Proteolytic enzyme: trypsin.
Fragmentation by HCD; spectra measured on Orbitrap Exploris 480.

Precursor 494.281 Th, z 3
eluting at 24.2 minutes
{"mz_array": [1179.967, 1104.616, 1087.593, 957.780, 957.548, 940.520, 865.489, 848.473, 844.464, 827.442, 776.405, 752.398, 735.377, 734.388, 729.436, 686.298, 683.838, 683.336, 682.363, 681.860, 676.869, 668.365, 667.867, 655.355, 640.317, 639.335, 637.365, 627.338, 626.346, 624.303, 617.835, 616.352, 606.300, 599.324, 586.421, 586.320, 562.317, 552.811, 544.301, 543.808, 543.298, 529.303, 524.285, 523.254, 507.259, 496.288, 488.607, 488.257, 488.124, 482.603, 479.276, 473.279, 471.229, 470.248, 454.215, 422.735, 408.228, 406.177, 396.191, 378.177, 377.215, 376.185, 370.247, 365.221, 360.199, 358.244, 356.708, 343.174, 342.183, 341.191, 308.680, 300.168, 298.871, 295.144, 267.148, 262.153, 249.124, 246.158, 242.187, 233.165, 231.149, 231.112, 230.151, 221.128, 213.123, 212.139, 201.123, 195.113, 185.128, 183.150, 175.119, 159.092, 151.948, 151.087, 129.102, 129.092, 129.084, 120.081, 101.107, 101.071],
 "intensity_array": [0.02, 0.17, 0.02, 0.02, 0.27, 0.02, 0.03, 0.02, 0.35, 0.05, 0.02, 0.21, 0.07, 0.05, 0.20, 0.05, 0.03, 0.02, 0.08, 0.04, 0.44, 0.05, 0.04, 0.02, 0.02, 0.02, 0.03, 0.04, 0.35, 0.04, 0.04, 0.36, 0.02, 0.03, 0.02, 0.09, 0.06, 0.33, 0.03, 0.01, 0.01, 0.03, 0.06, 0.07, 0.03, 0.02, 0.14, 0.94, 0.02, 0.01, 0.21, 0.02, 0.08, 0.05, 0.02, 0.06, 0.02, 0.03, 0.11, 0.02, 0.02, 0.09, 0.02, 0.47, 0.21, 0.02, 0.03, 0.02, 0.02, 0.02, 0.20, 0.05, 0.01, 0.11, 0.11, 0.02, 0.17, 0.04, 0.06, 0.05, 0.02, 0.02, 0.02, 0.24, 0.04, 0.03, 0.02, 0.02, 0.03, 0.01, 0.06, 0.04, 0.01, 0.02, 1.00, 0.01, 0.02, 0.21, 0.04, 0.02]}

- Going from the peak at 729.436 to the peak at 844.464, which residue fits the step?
  The separation is 115.028, consistent with aspartate (D) at residue mass 115.027.

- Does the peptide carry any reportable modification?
  No modification to report.

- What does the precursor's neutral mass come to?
  Evaluating 3 × (m/z − 1.00728) gives 1479.821 Da.

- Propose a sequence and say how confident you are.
  KTFFLDLKQNAR 99%

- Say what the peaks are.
  101.071 = immonium Q; 101.107 = a1; 120.081 = immonium F; 175.119 = y1; 212.139 = b2-18; 213.123 = b2-17; 221.128 = internal TF-28; 230.151 = b2; 231.112 = internal TF-18; 242.187 = internal LK; 246.158 = y2; 249.124 = internal TF; 267.148 = internal FF-28; 295.144 = internal FF; 300.168 = y5-17^2; 308.680 = y5^2; 343.174 = y3-17; 356.708 = y6-17^2; 360.199 = y3; 365.221 = y6^2; 370.247 = internal LKQ; 376.185 = internal FLD; 377.215 = b3; 396.191 = internal TFF; 408.228 = internal FFL; 422.735 = y7^2; 470.248 = y4-18; 471.229 = y4-17; 479.276 = y8^2; 488.257 = y4; 488.607 = p-17^3; 496.288 = a4; 507.259 = b4-17; 523.254 = internal FFLD; 524.285 = b4; 543.808 = y9-18^2; 544.301 = y9-17^2; 552.811 = y9^2; 599.324 = y5-17; 616.352 = y5; 617.835 = y10-17^2; 626.346 = y10^2; 637.365 = b5; 667.867 = y11-18^2; 668.365 = y11-18^2+i; 676.869 = y11^2; 729.436 = y6; 734.388 = b6-18; 735.377 = b6-17; 752.398 = b6; 827.442 = y7-17; 844.464 = y7; 865.489 = b7; 940.520 = y8-17; 957.548 = y8; 1087.593 = y9-17; 1104.616 = y9